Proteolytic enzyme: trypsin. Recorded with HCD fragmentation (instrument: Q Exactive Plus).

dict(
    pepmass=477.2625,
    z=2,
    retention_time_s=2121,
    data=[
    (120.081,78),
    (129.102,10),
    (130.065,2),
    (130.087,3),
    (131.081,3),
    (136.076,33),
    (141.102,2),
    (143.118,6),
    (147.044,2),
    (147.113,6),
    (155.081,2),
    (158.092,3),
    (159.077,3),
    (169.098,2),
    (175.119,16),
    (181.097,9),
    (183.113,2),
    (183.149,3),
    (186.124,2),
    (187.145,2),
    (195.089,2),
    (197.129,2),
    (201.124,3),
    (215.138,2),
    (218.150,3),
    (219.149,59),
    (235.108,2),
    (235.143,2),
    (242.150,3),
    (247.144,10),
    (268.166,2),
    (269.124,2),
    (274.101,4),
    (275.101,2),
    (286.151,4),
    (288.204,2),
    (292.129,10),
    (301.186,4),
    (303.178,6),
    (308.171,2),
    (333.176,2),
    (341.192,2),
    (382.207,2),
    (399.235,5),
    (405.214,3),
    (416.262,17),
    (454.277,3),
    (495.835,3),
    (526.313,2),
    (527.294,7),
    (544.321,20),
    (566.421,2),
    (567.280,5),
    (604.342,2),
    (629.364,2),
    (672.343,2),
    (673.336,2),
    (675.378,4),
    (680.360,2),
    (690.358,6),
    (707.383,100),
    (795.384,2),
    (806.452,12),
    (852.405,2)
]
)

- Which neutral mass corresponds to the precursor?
  By the relation M = (m/z − 1.00728) × 2, M is 952.510 Da.

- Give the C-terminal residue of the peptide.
  Arginine (R).

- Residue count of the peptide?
  7 residues.

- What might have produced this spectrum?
  FVYQLQR
Reliability: 99%
Competing matches: n/a

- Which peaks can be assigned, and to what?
  - 120.081: Imm-F
- 136.076: Imm-Y
- 158.092: y1-NH3
- 175.119: y1
- 219.149: a2
- 242.150: int(QL)
- 247.144: b2
- 286.151: y2-NH3
- 292.129: int(YQ)
- 303.178: y2
- 399.235: y3-NH3
- 405.214: int(YQL)
- 416.262: y3
- 526.313: y4-H2O
- 527.294: y4-NH3
- 544.321: y4
- 690.358: y5-NH3
- 707.383: y5
- 806.452: y6

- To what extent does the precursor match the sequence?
  Using the theoretical m/z of 477.2638, one obtains an error of -2.7 ppm.

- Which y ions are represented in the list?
  y1, y2, y3, y4, y5 and y6.